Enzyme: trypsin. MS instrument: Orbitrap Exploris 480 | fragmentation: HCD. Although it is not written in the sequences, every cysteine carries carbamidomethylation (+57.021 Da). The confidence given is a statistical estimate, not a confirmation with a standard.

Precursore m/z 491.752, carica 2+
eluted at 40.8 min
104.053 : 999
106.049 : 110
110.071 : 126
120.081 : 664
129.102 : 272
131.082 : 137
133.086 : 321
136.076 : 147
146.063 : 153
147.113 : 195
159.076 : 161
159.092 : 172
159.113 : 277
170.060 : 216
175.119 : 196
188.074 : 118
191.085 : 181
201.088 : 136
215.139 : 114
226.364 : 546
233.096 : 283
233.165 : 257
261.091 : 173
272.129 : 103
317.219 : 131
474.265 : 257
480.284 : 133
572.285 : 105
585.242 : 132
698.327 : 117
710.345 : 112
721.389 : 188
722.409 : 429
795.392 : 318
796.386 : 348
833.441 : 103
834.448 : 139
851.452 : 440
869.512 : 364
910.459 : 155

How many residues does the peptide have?
It contains 8 residues.

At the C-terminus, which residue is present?
Residue: lysine (K).

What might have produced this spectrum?
MEELYGLK
Posterior probability: 0.99

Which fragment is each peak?
M immonium 104.053, y1-H2O 129.102, Y immonium 136.076, y1 147.113, a2 233.096, b2 261.091, y3 317.219, y4 480.284, y6 722.409, y7-H2O 833.441, y7 851.452

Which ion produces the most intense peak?
Identity of m/z 104.053: M immonium - the immonium ion of methionine.